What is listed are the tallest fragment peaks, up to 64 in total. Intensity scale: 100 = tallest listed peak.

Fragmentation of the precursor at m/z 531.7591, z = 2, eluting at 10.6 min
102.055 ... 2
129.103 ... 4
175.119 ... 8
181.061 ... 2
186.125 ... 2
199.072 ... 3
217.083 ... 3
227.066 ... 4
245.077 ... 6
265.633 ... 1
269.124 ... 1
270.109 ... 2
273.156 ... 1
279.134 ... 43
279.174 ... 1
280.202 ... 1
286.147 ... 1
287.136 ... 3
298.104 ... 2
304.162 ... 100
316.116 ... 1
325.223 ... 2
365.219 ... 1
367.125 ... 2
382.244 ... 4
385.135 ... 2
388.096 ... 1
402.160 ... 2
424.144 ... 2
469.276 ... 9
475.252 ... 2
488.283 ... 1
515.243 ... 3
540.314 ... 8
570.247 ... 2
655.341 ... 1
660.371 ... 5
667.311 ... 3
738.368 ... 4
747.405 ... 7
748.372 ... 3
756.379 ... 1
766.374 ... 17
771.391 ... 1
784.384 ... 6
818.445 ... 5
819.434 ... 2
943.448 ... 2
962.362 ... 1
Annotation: 102.055 a1 | 217.083 a2 | 227.066 b2-H2O | 245.077 b2 | 273.156 SGK internal | 279.134 y2 | 298.104 b3-H2O | 316.116 b3 | 325.223 KPV internal | 382.244 GKPV internal | 385.135 b4-H2O | 475.252 y4 | 570.247 b6-H2O | 660.371 y6 | 667.311 b7-H2O | 747.405 y7 | 766.374 b8-H2O | 784.384 b8 | 818.445 y8
Top hit: EDASGKPVPY (near certain)
PTMs: none
Chemical formula: C47H71N11O17
Share of listed intensity explained: 41%
Bond coverage: 5 of 9
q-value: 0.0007
Source protein: Rhodanese-related sulfurtransferase (SAMN02745219_00175, A0A1M6AJZ1)
Measured neutral mass: 1061.504 Da

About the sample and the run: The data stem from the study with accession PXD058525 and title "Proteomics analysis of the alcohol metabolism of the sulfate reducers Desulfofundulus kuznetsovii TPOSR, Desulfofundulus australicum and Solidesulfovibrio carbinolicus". The sample: organism: Desulfofundulus kuznetsovii; strain: TPOSR; material: cells; genotype: wild type; treatment: electron donor: butanol; dose: 5 mM; medium: sulfate basal medium with cobalt and vitamin B12; time: mid-exponential phase; setting: 55 °C. Proteins were digested with trypsin. The instrument in this experiment was Orbitrap Exploris 480; ions were fragmented by HCD.